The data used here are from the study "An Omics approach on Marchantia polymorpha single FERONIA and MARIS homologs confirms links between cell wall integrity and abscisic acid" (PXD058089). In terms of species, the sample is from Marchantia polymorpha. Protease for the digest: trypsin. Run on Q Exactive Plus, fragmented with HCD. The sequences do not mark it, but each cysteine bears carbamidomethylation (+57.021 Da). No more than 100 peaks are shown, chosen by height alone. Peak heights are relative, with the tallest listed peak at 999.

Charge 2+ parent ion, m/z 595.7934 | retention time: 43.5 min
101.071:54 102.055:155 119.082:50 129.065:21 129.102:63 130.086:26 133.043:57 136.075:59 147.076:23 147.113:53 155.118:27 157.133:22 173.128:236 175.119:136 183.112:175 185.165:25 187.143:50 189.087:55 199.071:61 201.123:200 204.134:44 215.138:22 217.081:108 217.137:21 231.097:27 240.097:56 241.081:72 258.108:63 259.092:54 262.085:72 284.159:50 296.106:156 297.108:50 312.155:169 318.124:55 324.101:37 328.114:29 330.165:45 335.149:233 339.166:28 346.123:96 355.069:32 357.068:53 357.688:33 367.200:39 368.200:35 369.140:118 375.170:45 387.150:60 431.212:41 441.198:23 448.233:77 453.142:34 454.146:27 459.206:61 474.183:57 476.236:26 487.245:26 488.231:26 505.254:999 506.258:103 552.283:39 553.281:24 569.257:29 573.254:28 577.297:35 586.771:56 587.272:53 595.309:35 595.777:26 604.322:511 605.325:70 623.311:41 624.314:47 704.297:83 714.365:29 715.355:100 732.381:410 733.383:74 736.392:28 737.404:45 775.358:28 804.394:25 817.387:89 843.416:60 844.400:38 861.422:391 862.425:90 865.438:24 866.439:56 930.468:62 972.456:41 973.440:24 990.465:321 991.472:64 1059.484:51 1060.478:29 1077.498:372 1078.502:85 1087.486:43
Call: LSEEQVGICR (very high, 99%)
Modified residues: only the fixed ones
Elemental formula: C48H83N15O18S
Mass error: -3.3 ppm
Matched intensity: 75%
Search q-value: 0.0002
Neutral mass: 1189.572 Da
Marked peaks:
m/z 175.119: y(1)
m/z 335.149: y(2)
m/z 448.233: y(3)
m/z 505.254: y(4)
m/z 604.322: y(5)
m/z 732.381: y(6)
m/z 861.422: y(7)
m/z 431.212: y(7)^2
m/z 990.465: y(8)
m/z 1077.498: y(9)
m/z 201.123: b(2)
m/z 330.165: b(3)
m/z 459.206: b(4)
m/z 318.124: y(2)-NH3
m/z 487.245: y(4)-H2O
m/z 488.231: y(4)-NH3
m/z 715.355: y(6)-NH3
m/z 843.416: y(7)-H2O
m/z 844.400: y(7)-NH3
m/z 972.456: y(8)-H2O
m/z 973.440: y(8)-NH3
m/z 1059.484: y(9)-H2O
m/z 183.112: b(2)-H2O
m/z 312.155: b(3)-H2O
m/z 441.198: b(4)-H2O
m/z 569.257: b(5)-H2O
m/z 173.128: a(2)
m/z 189.087: int. SE-CO
m/z 199.071: int. SE-H2O
m/z 217.081: int. SE
m/z 231.097: int. EE-CO
m/z 240.097: int. EQ-H2O
m/z 241.081: int. EE-H2O
m/z 258.108: int. EQ
m/z 259.092: int. EE
m/z 328.114: int. SEE-H2O
m/z 346.123: int. SEE
m/z 369.140: int. EEQ-H2O
m/z 387.150: int. EEQ
m/z 474.183: int. SEEQ
m/z 101.071: Imm-Q
m/z 102.055: Imm-E
m/z 133.043: Imm-C(cam)
m/z 506.258: y(4) isotope
m/z 605.325: y(5) isotope
m/z 733.383: y(6) isotope
m/z 862.425: y(7) isotope
m/z 991.472: y(8) isotope
m/z 1060.478: y(9)-H2O isotope
m/z 1078.502: y(9) isotope
Another precursor seems to contribute: CYELAGQYGK (2+, m/z 594.77): y(1) 147.113, y(2) 204.134, b(2) 324.101, b(3) 453.142, y(6) 623.311, y(7) 736.392, y(8) 865.438